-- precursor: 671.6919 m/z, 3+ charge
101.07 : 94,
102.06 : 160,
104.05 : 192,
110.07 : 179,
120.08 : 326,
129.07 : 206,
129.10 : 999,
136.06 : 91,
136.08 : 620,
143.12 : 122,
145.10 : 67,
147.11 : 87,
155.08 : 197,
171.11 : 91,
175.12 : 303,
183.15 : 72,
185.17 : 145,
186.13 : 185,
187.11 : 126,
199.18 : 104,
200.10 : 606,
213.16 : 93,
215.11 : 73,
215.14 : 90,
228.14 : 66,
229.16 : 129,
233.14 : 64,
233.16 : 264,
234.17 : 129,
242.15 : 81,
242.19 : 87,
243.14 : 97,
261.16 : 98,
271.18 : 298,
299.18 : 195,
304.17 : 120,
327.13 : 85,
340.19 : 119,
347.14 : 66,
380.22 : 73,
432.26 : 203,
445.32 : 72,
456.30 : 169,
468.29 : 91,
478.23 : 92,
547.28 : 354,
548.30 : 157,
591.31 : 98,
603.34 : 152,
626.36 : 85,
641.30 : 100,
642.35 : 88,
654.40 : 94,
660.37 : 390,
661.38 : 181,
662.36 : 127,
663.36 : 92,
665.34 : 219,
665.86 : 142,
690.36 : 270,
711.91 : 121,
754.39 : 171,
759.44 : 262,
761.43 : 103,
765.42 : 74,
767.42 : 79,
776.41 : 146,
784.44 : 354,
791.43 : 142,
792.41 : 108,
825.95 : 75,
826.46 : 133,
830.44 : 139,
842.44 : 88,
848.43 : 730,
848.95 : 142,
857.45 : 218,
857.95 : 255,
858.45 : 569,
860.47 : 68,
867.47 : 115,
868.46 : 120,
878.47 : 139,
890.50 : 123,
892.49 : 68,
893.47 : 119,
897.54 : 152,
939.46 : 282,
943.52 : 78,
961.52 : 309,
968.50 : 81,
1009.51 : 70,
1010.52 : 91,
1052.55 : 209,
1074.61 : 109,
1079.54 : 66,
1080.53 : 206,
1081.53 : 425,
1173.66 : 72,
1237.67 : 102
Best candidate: AGAVYEGKYLLGTSM[+15.9949]ARPL 0.99
Elemental formula: C90H145N23O27S
Intensity explained: 40%
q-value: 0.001
Observed mass: 2012.054 Da
Order not shown by the fragments: A1-G2, G7-K8, A16-R17, P18-L19
What each peak is:
848.43,y8
136.08,Imm-Y
200.10,b3
784.44,y8-CH4SO
961.52,y9
271.18,a4
939.46,b9
690.36,y6
857.95,y15++
1052.55,b10
129.07,b2
299.18,b4
104.05,Imm-M
456.30,y4
102.06,Imm-E
603.34,y5
776.41,y14++
848.95,y15-H2O++
791.43,y7
830.44,y8-H2O
826.46,y15-CH4SO++ iso1
229.16,y2
662.36,b13++
711.91,y13++
1074.61,y10
1237.67,y11
101.07,a2
478.23,internal YEGK
626.36,y6-CH4SO
767.42,y14-H2O++
943.52,y9-H2O
825.95,y15-CH4SO++
228.14,internal GAV

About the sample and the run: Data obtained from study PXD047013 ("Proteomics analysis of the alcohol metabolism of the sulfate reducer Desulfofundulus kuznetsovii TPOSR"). Sample: Desulfofundulus sp. TPOSR. Sample conditions: strain: TPOSR (DSM 110707); genome: GCF_011393055.1; material: cells; treatment: lactate (20 mM) as electron donor; time: mid-exponential phase. Proteins were subjected to digestion with trypsin. Tandem mass spectra were obtained on Orbitrap Exploris 480 by means of HCD fragmentation.